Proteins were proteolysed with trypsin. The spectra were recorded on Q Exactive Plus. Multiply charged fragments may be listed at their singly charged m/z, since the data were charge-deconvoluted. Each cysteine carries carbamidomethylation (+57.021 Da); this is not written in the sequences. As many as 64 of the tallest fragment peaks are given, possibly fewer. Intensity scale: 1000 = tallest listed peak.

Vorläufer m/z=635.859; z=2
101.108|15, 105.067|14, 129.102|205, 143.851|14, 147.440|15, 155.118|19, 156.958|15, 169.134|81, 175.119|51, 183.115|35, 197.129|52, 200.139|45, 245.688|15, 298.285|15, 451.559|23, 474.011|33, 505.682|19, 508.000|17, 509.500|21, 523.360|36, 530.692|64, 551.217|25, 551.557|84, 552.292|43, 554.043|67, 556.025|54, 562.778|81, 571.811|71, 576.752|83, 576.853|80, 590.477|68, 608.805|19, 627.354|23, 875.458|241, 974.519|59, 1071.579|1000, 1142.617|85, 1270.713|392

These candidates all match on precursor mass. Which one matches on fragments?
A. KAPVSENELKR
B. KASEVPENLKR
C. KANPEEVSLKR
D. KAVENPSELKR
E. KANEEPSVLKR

A, i.e. KAPVSENELKR. Matched b and y ions per candidate: 7 for A, 5 for B, 5 for C, 5 for D and 5 for E.

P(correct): 0.99
Annotated peaks: 1071.579: y9 | 1270.713: precursor | 875.458: y7 | 1142.617: y10 | 169.134: internal-PV-CO | 571.811: y10(2+) | 974.519: y8 | 197.129: internal-PV | 175.119: y1 | 200.139: b2 | 183.115: b2-NH3 | 101.108: a1